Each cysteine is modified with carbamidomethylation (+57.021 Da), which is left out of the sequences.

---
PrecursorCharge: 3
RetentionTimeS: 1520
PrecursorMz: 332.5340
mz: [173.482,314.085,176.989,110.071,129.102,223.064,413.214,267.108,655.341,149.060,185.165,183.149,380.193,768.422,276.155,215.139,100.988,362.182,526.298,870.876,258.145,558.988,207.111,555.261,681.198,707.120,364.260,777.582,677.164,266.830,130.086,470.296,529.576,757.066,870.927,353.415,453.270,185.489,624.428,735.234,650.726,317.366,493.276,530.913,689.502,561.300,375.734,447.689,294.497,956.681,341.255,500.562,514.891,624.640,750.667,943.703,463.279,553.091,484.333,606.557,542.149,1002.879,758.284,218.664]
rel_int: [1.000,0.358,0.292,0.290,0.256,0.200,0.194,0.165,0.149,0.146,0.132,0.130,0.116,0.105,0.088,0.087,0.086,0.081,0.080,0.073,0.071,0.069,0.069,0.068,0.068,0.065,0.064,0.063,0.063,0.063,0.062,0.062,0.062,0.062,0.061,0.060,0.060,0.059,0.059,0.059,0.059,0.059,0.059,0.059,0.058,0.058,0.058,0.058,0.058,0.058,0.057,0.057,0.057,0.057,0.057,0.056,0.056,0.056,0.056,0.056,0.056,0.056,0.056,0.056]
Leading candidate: KVLELHEK
Reliability: 0.99
Mods: none | Precursor error: -1.0 ppm | Share of listed intensity explained: 23% | Backbone bonds with an ion: 5 of 7 | Protein match: Phosphoribosylformylglycinamidine cyclo-ligase (CHLRE_07g318750v5, A8I6R4) | Residues: 267-274 | Taxon: Chlamydomonas reinhardtii | Measured neutral mass: 994.580 Da
Peaks accounted for:
276.155 → y2
413.214 → y3
207.111 → y3++
526.298 → y4
655.341 → y5
768.422 → y6
341.255 → b3
470.296 → b4
129.102 → y1-H2O
130.086 → y1-NH3
258.145 → y2-H2O
453.270 → b4-NH3
110.071 → imm(H)

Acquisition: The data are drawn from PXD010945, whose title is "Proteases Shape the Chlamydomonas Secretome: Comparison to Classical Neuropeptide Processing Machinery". The origin of the sample is Chlamydomonas reinhardtii. The protease here was trypsin. Precursors were fragmented using HCD; instrument: Orbitrap Fusion.